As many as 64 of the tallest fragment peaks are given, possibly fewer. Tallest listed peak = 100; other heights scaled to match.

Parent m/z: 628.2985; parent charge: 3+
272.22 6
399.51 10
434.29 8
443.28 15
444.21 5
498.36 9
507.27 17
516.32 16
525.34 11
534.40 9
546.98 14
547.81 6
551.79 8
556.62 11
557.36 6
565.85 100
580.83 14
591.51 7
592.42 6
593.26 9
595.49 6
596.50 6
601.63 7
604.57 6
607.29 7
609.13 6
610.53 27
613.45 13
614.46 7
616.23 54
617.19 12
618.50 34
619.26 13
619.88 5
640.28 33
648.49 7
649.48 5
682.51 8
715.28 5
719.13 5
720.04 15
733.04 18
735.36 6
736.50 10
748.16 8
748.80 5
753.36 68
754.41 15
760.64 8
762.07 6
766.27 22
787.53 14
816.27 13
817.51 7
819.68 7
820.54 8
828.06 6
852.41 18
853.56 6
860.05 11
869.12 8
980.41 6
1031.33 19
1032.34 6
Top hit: HFIDDSTSQVLDNTYK
Probability correct: 0.99
PTMs: none
Precursor error: -0.4 ppm
Explained intensity: 46%
Bond coverage: 7 of 15
Precursor neutral mass: 1881.874 Da
Stretches of unproven order: H1-S6, D12-T14, Y15-K16
Fragment assignments: 640.28 (y5+), 753.36 (y6+), 852.41 (y7+), 980.41 (y8+), 534.40 (y9++), 715.28 (b6+), 816.27 (b7+), 1031.33 (b9+), 516.32 (b9++), 565.85 (b10++), 787.53 (b14++), 735.36 (y6-H2O+), 443.28 (b8-H2O++), 613.45 (b11-H2O++), 860.05 (b15-H2O++), 507.27 (y4-H2O+ or b9-H2O++), 525.34 (y4+ or y9-H2O++), 754.41 (y6+ iso1), 853.56 (y7+ iso1), 1032.34 (b9+ iso1)

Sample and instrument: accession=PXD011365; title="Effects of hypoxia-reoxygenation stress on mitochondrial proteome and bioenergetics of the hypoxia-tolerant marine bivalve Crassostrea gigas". Sample source (organism): Magallana gigas. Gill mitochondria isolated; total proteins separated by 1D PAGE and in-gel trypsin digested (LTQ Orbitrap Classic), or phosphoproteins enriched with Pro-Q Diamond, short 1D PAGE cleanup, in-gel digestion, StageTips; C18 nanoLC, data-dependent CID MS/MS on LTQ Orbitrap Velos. Conditions of this sample: material: gill mitochondria; extract: phosphoprotein-enriched mitochondrial proteins. The peptides come from proteins digested with trypsin. Expect fragment mass errors of up to 0.5 m/z.